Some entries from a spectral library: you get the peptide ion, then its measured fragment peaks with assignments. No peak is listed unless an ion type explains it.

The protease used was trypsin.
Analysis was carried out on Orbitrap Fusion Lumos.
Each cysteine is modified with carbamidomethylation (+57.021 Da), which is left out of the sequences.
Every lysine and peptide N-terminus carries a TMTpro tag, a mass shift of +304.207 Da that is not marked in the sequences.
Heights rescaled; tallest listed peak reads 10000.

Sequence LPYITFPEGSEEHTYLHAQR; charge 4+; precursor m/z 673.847
120.080; 3335 = immonium F
175.118; 699 = y1
199.107; 784 = int(PE-CO)
227.102; 774 = int(PE)
284.123; 542 = int(PEG)
303.177; 495 = y2
305.214; 520 = cleaved tag
371.155; 279 = int(PEGS)
374.213; 1600 = y3
390.303; 789 = a1
418.298; 8057 = b1
494.247; 277 = y4-NH3
500.197; 377 = int(PEGSE)
504.261; 459 = y8-H2O++
511.272; 2369 = y4
513.265; 678 = y8++
515.350; 388 = b2
551.924; 1508 = y14+++
624.356; 1692 = y5
650.419; 1219 = a3
678.413; 10000 = b3
705.329; 889 = y12-H2O++
714.335; 2937 = y12++
769.850; 1390 = y13-H2O++
778.855; 1694 = y13++
787.419; 2257 = y6
791.498; 1854 = b4
818.377; 1794 = y14-H2O++
827.382; 8198 = y14++
874.534; 2588 = b5-H2O
888.466; 2776 = y7
892.545; 1315 = b5
900.916; 1049 = y15++
951.440; 351 = y16++
1025.525; 2307 = y8
1154.567; 1163 = y9
1283.610; 541 = y10
1370.642; 224 = y11
1427.661; 882 = y12
1556.708; 416 = y13
1653.752; 367 = y14
Conf.: 99%

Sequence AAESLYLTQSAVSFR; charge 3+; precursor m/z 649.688
120.081; 2246 = immonium F
136.076; 5257 = immonium Y
175.119; 1760 = y1
215.139; 510 = int(LT)
230.112; 438 = int(TQ)
305.161; 677 = y2-NH3
305.215; 471 = cleaved tag
376.252; 974 = b1
392.192; 856 = y3-NH3
409.219; 2181 = y3
508.287; 1353 = y4
576.327; 2365 = b3
579.323; 1919 = y5
645.354; 4094 = b4-H2O
663.363; 7546 = b4
666.356; 5934 = y6
748.450; 1649 = a5
776.448; 10000 = b5
794.415; 4451 = y7
895.462; 6419 = y8
911.517; 1070 = a6
939.511; 4395 = b6
990.534; 943 = y9-H2O
1008.547; 2624 = y9
1052.597; 547 = b7
1171.603; 2054 = y10
Conf.: 99%

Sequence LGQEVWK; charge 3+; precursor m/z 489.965
159.092; 3005 = immonium W
258.109; 159 = int(QE)
305.214; 1153 = cleaved tag
310.690; 3604 = y2-NH3++
315.130; 129 = int(GQE)
319.203; 359 = y2++
390.303; 800 = a1
418.299; 3999 = b1
451.320; 7998 = y1
475.320; 3420 = b2
575.383; 1174 = a3
603.379; 6514 = b3
619.388; 106 = y2-H2O
620.373; 271 = y2-NH3
637.399; 9004 = y2
704.427; 1979 = a4
715.395; 522 = b4-NH3
732.421; 10000 = b4
736.468; 637 = y3
803.493; 523 = a5
831.490; 1193 = b5
Conf.: 99%

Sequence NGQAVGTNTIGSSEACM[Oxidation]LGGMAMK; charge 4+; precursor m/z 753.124
305.214; 1780 = cleaved tag
374.166; 818 = int(GTNT)
379.111; 686 = int(ACM[Oxidation])
419.258; 842 = b1
451.319; 10000 = y1
582.361; 5526 = y2
604.337; 3251 = b3
653.397; 6146 = y3
675.374; 6970 = b4
774.444; 7210 = b5
831.462; 2728 = b6
841.459; 4551 = y5
898.477; 4996 = y6
932.507; 1558 = b7
1011.562; 1492 = y7
1046.545; 663 = b8
1129.596; 1046 = b9-H2O
1130.596; 1050 = b9-H2O iso1
1147.592; 861 = b9
Conf.: 99%

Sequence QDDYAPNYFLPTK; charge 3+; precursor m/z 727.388
120.080; 726 = immonium F
136.075; 2018 = immonium Y
184.107; 420 = int(PN-CO)
212.102; 3433 = int(PN)
283.142; 489 = int(APN)
305.213; 423 = cleaved tag
325.213; 1869 = y3++
375.165; 2051 = int(PNY)
381.757; 220 = y4++
433.273; 436 = b1
451.320; 3176 = y1
522.234; 300 = int(PNYF)
534.358; 209 = y2-H2O
548.299; 520 = b2
552.367; 2130 = y2
631.410; 449 = y3-H2O
649.420; 10000 = y3
663.326; 2932 = b3
762.504; 1116 = y4
798.394; 470 = a4
826.389; 3086 = b4
869.430; 804 = a5
879.416; 235 = b5-H2O
897.426; 9990 = b5
909.571; 264 = y5
1080.527; 148 = a7
1108.521; 2014 = b7
1243.589; 114 = a8
1244.588; 127 = a8 iso1
1271.581; 459 = b8
1418.646; 146 = b9
1419.658; 188 = b9 iso1
Conf.: 99%